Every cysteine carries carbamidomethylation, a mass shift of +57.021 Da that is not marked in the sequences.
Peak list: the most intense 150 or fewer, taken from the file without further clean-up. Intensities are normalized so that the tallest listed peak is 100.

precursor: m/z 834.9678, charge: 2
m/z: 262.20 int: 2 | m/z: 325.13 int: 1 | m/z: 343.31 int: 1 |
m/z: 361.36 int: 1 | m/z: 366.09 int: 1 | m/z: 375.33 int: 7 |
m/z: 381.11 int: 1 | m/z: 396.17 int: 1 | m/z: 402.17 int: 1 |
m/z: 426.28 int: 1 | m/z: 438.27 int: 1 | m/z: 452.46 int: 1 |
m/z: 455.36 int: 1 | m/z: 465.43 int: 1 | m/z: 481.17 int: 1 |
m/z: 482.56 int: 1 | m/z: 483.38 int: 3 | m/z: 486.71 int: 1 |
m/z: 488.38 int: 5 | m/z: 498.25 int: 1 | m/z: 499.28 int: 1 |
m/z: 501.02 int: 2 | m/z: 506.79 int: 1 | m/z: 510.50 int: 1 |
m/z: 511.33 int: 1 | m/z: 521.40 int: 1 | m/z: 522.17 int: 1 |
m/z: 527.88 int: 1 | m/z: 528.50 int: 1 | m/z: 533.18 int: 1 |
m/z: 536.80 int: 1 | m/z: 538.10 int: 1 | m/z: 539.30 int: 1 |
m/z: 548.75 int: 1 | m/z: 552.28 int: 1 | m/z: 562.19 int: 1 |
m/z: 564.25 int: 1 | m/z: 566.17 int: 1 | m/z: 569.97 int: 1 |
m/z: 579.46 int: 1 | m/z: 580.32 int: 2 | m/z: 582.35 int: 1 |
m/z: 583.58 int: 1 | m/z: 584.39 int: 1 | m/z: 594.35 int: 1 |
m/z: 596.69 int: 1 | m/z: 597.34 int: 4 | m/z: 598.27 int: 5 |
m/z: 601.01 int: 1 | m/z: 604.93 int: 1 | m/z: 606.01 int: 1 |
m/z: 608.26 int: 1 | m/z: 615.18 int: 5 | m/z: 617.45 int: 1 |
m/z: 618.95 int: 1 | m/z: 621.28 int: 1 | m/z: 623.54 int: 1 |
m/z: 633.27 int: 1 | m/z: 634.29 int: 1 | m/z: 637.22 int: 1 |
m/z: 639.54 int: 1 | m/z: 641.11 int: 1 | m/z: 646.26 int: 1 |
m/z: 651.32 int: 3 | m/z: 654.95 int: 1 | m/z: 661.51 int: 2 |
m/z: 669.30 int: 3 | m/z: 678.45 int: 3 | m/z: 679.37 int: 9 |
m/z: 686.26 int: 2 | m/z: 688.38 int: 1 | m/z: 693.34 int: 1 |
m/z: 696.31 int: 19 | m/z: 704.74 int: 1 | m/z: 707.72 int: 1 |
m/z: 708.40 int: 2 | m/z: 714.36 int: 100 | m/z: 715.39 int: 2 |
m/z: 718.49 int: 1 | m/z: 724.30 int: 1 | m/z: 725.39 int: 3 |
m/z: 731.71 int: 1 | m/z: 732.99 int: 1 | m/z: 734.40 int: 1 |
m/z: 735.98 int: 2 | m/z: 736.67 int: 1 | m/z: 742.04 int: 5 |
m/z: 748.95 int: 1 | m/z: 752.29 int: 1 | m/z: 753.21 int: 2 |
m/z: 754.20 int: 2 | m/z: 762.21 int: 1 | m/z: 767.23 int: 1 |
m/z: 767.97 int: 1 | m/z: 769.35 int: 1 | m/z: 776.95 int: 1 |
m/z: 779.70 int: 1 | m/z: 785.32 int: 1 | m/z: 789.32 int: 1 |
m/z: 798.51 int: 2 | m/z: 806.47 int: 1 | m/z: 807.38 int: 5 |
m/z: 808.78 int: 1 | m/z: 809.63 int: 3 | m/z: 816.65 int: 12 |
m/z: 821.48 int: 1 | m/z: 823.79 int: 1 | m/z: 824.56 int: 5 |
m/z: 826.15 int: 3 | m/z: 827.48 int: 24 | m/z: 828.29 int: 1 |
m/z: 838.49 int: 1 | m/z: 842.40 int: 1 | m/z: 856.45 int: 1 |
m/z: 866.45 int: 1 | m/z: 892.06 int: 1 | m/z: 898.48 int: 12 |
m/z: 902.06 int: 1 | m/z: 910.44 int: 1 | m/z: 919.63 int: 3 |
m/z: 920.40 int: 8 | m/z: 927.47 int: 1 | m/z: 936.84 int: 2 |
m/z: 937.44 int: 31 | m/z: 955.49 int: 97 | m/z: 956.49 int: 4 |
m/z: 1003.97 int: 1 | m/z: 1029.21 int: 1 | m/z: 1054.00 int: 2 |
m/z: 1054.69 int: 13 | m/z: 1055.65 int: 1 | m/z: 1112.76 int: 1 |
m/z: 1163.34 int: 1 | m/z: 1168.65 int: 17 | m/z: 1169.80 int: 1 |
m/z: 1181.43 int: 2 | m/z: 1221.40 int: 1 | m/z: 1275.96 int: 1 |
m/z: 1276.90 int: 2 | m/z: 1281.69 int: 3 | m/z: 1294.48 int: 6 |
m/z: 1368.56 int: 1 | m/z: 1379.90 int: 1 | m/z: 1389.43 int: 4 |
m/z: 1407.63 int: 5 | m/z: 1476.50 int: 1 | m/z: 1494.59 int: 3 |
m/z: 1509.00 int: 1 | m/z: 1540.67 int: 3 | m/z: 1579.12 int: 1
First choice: VSGGSLNVGALPEIISR
Match confidence: 0.99
PTMs: none | Calculated mass: 1667.9206 Da | Explained intensity: 67% | Backbone bonds with an ion: 10 of 16 | Neutral mass: 1667.921 Da | Order taken from the database: V1-S2, G3-S5, L11-E13, S16-R17
Ions assigned:
y2: 262.20
y3: 375.33
y4: 488.38
b7-H2O: 597.34
b7-NH3: 598.27
b7: 615.18
a8: 686.26
b8-H2O: 696.31
y6 or b8: 714.36
y15^2: 742.04
b9-NH3: 754.20
prec-H2O^2: 826.15
y7: 827.48
y7+i: 828.29
y8: 898.48
b11-H2O: 937.44
y9: 955.49
y9+i: 956.49
y10: 1054.69
y10+i: 1055.65
y11: 1168.65
y11+i: 1169.80
y12: 1281.69

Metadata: The sample comes from Trichonephila clavipes. Protease for the digest: trypsin. The data come from LTQ Orbitrap. Fragment tolerance: 0.5 m/z.